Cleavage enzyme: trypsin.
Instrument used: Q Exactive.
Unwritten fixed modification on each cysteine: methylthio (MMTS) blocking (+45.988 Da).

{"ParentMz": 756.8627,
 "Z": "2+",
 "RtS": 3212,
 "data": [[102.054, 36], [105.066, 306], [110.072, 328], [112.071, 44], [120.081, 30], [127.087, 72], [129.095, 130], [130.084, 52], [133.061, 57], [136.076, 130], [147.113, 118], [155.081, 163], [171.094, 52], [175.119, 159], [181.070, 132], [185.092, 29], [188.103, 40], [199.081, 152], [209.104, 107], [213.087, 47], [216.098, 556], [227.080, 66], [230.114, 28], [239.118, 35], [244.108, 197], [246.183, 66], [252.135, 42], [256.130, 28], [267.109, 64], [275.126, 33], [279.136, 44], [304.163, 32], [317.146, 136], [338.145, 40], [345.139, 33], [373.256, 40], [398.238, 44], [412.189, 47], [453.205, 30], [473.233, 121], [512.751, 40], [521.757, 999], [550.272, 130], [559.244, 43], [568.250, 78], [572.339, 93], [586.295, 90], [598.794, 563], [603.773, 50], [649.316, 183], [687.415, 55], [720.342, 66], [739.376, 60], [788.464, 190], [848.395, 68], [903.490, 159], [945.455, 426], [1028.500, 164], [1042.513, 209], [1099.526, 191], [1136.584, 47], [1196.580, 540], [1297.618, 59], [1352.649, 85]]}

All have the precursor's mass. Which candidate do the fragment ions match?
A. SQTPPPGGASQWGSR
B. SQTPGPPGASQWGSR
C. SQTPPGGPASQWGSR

The answer is B. b and y ions with a match: 11 for A, 15 for B and 12 for C.

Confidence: 0.99
Peak labels:
* 175.119 = y1
* 720.342 = y6
* 848.395 = y8
* 945.455 = y9
* 473.233 = y9²⁺
* 1042.513 = y10
* 521.757 = y10²⁺
* 1099.526 = y11
* 550.272 = y11²⁺
* 1196.580 = y12
* 598.794 = y12²⁺
* 1297.618 = y13
* 649.316 = y13²⁺
* 216.098 = b2
* 317.146 = b3
* 512.751 = y10-H2O²⁺
* 453.205 = b5-H2O
* 188.103 = a2
* 127.087 = internal-PG-CO
* 155.081 = internal-PG
* 230.114 = internal-QT
* 244.108 = internal-WG
* 252.135 = internal-PGP
* 256.130 = internal-TPG